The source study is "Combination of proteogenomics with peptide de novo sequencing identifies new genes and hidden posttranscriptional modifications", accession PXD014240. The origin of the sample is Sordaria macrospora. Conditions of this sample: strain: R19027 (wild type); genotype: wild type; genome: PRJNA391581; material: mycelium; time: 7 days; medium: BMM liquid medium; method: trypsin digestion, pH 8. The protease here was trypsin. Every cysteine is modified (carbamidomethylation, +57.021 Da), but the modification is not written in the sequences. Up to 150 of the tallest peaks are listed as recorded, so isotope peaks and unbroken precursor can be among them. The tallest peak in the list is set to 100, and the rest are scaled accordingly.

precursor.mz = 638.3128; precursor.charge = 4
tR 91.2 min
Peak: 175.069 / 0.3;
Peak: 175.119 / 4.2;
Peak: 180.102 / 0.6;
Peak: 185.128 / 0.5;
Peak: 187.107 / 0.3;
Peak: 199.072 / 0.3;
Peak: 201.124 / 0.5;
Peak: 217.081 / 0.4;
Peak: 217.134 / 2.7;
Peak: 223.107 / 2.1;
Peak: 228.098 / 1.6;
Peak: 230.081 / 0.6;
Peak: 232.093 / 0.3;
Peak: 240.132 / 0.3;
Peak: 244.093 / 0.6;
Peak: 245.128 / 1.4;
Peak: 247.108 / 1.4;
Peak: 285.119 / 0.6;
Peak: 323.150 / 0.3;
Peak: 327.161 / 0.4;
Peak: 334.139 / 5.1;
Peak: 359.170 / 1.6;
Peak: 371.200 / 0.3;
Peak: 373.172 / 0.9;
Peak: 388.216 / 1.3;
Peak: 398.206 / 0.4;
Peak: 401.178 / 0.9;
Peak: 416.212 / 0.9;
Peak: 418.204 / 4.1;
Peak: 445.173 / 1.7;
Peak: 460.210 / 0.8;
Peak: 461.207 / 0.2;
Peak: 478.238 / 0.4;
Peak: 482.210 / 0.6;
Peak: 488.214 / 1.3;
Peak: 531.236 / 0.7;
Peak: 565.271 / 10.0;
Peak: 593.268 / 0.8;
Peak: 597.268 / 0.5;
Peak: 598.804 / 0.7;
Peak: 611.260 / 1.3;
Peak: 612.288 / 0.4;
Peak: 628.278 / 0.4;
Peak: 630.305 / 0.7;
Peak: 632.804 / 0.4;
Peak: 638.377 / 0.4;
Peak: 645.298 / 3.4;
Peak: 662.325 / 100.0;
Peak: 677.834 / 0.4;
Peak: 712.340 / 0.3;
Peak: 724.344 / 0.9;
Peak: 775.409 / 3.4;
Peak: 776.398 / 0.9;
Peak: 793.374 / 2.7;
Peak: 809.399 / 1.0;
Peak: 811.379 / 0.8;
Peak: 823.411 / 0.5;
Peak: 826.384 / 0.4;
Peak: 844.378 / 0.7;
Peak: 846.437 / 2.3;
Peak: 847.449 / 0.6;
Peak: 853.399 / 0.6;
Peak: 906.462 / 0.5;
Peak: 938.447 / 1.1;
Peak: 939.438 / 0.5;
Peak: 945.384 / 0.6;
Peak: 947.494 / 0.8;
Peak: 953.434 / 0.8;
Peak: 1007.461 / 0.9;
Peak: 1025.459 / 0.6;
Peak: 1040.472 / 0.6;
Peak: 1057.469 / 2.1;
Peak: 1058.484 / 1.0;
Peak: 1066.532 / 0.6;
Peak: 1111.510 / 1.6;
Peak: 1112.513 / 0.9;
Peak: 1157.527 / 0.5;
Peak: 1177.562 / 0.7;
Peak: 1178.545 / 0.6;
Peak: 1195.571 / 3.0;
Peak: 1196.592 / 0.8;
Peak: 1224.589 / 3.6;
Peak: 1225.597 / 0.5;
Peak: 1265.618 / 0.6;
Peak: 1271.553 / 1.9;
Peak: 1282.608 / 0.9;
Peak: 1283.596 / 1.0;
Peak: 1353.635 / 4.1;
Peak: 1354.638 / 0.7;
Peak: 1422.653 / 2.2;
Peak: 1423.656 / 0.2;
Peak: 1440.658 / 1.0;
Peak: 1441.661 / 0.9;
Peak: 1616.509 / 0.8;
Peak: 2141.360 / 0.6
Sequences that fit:
#1 ASSGLDVLCHALESYTAIPFNER: 90%
Modified residues: only the fixed ones | Bonds covered: 16 of 22 | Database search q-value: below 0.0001
Matched peaks:
175.069: internal SS
175.119: y_1
185.128: internal AL
199.072: internal ES-H2O
217.081: internal ES
217.134: internal PF-CO
228.098: b_3-H2O
232.093: internal SSG
244.093: internal NE
245.128: internal PF
285.119: b_4-H2O
323.150: y_5-NH3++
359.170: internal PFN
373.172: internal SGLD
388.216: y_6++
398.206: b_5-H2O
401.178: y_3-NH3
416.212: b_5
418.204: y_3
488.214: internal DVLC
531.236: b_6
565.271: y_4
612.288: b_7-H2O
630.305: b_7
645.298: y_5-NH3
662.325: y_5
712.340: y_18+++
775.409: y_6
793.374: b_15-H2O++
846.437: y_7
947.494: y_8
1040.472: b_10
1111.510: b_11
1112.513: b_11 13C
1196.592: y_21++
1224.589: b_12
1225.597: b_12 13C
1353.635: b_13
1354.638: b_13 13C
1422.653: b_14-H2O
1423.656: b_14-H2O 13C
1440.658: b_14
1441.661: b_14 13C